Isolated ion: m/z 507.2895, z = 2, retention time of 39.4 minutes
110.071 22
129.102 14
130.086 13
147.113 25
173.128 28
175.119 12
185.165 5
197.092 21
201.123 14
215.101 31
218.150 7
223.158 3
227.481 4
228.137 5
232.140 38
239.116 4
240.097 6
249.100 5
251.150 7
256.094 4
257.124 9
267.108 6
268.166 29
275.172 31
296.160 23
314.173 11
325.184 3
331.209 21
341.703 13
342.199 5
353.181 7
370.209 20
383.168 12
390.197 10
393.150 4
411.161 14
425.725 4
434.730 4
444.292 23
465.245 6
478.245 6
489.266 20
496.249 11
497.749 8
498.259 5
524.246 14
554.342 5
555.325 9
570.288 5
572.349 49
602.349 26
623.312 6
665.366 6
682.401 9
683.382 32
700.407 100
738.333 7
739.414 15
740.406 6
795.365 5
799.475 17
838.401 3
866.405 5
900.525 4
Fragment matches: 173.128 int TV-CO, 175.119 y1, 197.092 b2-H2O, 201.123 int TV, 215.101 b2, 232.140 y2, 257.124 int QQ, 296.160 b3-H2O, 314.173 b3, 331.209 y3, 342.199 y6-NH3 2+, 370.209 int QQL, 444.292 y4, 555.325 y5-NH3, 570.288 b5, 572.349 y5, 665.366 b6-H2O, 700.407 y6, 799.475 y7, 900.525 y8
Proposed peptides: {"[Acetyl]-ATVQQLVGR": "confident, 99%"}
PTMs: acetylation on the N-terminus | Elemental formula: C43H76N14O14 | Error: -2.1 ppm | Explained intensity: 50% | Cleavages seen: 8 of 8 | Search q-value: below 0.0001 | Protein match: Fatty acid-binding protein 5 (FABP5, P55052) | Position in protein: 2-10 | Taxon: Bos taurus | Order taken from the database: none

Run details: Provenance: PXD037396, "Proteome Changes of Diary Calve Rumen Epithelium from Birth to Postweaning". Sample: Bos taurus. The study follows how the rumen epithelium of dairy calves changes in protein make-up from birth to after weaning. Male Holstein calves were sampled at day 0, 30, 60 and 90 of age, five per age. Their rumen epithelium was profiled by label-free shotgun proteomics. The sample: strain: Holstein; material: rumen epithelium. Peptides were generated by digestion with trypsin. Mass spectrometer: Q Exactive HF. Fragmentation method: HCD.